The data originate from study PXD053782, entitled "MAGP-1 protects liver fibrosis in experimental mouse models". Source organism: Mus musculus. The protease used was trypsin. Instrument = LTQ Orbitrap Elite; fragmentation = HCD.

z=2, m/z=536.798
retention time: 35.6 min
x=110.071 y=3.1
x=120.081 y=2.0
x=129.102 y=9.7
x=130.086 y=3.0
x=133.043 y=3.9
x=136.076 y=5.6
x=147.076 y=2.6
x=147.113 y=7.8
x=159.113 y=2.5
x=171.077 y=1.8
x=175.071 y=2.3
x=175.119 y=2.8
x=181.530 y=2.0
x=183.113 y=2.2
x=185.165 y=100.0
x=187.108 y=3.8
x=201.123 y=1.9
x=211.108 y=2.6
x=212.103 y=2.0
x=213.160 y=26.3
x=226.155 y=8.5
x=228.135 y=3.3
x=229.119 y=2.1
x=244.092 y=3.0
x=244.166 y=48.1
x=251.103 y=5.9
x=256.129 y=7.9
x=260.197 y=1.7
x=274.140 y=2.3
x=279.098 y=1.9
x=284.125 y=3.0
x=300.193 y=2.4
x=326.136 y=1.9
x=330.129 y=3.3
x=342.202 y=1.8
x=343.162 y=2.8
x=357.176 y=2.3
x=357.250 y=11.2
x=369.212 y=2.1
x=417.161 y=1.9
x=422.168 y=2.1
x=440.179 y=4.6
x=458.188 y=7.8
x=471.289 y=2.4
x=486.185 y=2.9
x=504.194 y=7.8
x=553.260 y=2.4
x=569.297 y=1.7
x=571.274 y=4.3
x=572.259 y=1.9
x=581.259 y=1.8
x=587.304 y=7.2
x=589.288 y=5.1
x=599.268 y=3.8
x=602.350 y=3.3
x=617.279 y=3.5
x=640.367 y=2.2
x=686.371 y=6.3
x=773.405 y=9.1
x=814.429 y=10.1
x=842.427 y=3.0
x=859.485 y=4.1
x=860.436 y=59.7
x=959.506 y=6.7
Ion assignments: y1 at 147.113, y2 at 244.166, y3 at 357.250, y5 at 587.304, y6 at 686.371, y7 at 773.405, y8 at 860.436, y9 at 959.506, b2 at 213.160, b3 at 300.193, y1-H2O at 129.102, y1-NH3 at 130.086, y2-H2O at 226.155, y5-H2O at 569.297, y8-H2O at 842.427, b4-H2O at 369.212, a2 at 185.165, int. SS-CO at 147.076, int. VS-CO at 159.113, int. SS at 175.071, int. VS at 187.108, int. DL-CO at 201.123, int. DL at 229.119, int. VSS-H2O at 256.129, int. VSS at 274.140, int. VS[Formyl]D at 330.129, int. SVS[Formyl]D at 417.161
Hits: {"LVSSVS[Formyl]DLPK": "very likely, 90%"}
Modifications: formylation on S6
Chemical formula: C47H81N11O17
Theoretical neutral mass: 1071.5812 Da
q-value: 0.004
Measured neutral mass: 1071.581 Da